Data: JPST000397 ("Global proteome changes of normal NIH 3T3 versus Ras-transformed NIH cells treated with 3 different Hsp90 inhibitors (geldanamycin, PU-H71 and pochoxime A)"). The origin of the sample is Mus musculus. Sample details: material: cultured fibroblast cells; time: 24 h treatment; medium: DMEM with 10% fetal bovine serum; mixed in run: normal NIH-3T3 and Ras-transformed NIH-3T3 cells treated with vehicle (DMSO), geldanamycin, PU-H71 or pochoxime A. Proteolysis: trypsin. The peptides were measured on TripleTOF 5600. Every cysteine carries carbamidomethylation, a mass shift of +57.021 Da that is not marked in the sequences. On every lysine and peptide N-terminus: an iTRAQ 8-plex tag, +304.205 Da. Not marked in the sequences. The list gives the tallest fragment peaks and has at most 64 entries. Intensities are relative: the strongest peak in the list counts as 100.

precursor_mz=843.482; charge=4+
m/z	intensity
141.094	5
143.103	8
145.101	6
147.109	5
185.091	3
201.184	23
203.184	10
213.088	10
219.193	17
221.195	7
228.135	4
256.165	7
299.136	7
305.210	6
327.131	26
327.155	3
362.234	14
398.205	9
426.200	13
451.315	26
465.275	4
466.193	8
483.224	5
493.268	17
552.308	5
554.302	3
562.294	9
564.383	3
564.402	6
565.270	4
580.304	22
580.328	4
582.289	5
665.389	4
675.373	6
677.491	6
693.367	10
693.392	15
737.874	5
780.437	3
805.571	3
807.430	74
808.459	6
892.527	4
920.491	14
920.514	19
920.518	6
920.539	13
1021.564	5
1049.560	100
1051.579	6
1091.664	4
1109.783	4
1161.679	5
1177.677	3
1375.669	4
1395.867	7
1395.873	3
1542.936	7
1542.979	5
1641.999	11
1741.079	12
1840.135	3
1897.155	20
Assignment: GMSLNLEPDNVGVVVFGNDKLIK 99%
Calculated mass: 3369.9098 Da
Share of listed intensity explained: 65%
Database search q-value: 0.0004
Measured neutral mass: 3369.899 Da
Order not fixed by the main ion series: P8-N10, G17-D19
Annotated peaks: 1049.560: b7, 807.430: b5, 327.131: int PDN, 451.315: y1, 580.304: b3, 1897.155: y12, 493.268: b2, 693.392: b4, 362.234: b1, 1741.079: y10, 1641.999: y9, 213.088: int PD, 562.294: b3-H2O, 1542.936: y8, 256.165: int VGV, 305.210: cleaved tag, 675.373: b4-H2O, 564.402: y2, 677.491: y3, 920.518: b6, 1021.564: a7, 582.289: int PDNVGV, 1161.679: y16²⁺, 552.308: a3, 665.389: a4, 465.275: a2, 228.135: int LN, 1109.783: y4, 1375.669: b10, 1840.135: y11, 1395.873: y7, 185.091: int PD-CO